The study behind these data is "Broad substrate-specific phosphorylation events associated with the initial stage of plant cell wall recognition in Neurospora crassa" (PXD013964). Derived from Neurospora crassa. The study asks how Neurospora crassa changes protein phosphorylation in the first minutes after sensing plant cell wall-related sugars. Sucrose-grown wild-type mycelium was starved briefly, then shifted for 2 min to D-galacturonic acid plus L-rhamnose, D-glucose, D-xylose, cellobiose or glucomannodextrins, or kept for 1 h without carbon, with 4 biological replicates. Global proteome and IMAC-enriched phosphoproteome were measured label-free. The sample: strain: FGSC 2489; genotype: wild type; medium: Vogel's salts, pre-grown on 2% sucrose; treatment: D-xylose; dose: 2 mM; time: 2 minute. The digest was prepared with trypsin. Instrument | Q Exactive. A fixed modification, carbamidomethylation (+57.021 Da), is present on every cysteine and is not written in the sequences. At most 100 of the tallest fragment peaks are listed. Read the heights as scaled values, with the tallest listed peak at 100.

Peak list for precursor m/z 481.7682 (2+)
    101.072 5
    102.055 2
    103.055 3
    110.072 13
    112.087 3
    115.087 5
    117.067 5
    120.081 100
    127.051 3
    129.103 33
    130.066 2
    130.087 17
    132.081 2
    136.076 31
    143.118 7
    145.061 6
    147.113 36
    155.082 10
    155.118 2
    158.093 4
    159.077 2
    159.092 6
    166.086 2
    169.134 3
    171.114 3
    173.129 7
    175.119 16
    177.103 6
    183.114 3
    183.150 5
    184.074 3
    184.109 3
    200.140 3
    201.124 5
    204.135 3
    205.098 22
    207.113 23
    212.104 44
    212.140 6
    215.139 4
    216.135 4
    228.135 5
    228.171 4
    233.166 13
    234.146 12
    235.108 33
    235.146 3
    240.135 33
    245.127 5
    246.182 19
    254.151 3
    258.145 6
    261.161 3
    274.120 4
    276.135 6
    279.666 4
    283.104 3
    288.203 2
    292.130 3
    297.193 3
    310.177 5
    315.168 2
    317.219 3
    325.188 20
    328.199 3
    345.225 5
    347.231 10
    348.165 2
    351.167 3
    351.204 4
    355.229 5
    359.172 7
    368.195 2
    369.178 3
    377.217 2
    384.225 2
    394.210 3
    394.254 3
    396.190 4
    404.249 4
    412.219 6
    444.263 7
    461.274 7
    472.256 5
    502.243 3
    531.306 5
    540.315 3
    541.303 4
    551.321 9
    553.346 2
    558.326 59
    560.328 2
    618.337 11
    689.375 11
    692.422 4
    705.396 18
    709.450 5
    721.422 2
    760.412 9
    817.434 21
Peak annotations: y1 +K 147.113, y2 +S 234.146, y3 +I 347.231, y4 +N 461.274, y5 +P 558.326, y5^2 279.666, y6 +F 705.396, b2 +GS 145.061, b3 +L 258.145, y1-H2O 129.103, y1-NH3 130.087, y2-H2O 216.135, y5-H2O 540.315, y5-NH3 541.303, b2-H2O 127.051, b3-H2O 240.135, a2 117.067, internal-NIS 315.168, internal-PNI 325.188, internal-FPN 359.172, internal-PNIS 412.219, internal-LFPN 472.256, imm. F 120.081
Peptide: GSLFPNISK
Conf.: confident
Modified residues: none; Mass error: -1.5 ppm; Bonds covered: 7 of 8; Organism: Neurospora crassa; Order not shown by the fragments: G1-S2